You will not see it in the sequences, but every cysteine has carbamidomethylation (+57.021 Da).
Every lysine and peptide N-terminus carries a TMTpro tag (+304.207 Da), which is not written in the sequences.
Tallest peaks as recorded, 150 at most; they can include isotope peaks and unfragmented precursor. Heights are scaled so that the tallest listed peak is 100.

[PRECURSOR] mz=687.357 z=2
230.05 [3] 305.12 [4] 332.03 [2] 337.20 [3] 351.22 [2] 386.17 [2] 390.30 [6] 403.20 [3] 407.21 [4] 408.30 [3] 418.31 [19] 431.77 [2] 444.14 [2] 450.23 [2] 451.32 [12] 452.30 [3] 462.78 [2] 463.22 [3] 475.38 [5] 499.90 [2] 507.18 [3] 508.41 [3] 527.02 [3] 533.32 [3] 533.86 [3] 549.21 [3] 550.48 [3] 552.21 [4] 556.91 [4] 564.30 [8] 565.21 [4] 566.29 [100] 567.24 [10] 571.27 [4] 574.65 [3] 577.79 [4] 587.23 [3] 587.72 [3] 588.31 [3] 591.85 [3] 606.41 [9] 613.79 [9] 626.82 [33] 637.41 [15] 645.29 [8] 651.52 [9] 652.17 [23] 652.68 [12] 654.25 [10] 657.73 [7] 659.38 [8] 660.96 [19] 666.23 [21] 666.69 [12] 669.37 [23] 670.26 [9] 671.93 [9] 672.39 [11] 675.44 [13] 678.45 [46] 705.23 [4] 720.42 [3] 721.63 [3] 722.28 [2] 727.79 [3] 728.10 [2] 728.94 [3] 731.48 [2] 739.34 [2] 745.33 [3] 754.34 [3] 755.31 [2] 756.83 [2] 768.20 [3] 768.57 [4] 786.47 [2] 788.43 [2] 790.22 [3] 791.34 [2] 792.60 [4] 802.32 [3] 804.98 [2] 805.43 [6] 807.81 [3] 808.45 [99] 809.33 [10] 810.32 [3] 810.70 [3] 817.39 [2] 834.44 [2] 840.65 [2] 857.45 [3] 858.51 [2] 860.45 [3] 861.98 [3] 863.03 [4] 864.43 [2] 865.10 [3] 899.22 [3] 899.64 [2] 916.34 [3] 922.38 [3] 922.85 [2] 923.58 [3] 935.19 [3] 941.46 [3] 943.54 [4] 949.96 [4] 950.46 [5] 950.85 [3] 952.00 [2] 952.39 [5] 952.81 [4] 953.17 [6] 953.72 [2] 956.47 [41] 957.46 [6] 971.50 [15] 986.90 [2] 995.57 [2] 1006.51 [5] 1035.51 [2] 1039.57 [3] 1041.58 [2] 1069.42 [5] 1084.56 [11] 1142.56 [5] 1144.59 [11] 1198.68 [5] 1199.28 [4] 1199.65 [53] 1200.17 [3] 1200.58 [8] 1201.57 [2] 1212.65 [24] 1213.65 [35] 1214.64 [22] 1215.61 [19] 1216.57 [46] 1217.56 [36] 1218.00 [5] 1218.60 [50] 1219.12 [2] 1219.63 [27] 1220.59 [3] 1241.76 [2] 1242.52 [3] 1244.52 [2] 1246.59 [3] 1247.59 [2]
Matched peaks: 403.20 y3, 566.29 y4, 956.47 y8, 418.31 b1, 475.38 b2, 606.41 b3, 808.45 b5, 971.50 b6, 1084.56 b7, 1199.65 b8, 675.44 b4-18, 390.30 a1, 678.45 p-18(2+), 567.24 y4+i, 809.33 b5+i, 957.46 y8+i
Candidates:
  LGMSDYLDR: 0.99
Formula: C53[13C]7H97N13[15N]2O19S; Theoretical neutral mass: 1372.6981 Da; Explained intensity: 34%; Measured neutral mass: 1372.699 Da; Residues the ladder does not order: S4-D5

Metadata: The sample originates from Streptomyces formicae. Experimental condition: material: whole-cell biomass; medium: SFM agar; time: 5 days growth. Proteins were cut into peptides with trypsin. MS2 spectra: CID, acquired on Orbitrap Eclipse. Fragments were measured at unit resolution, so match them within 0.5 m/z.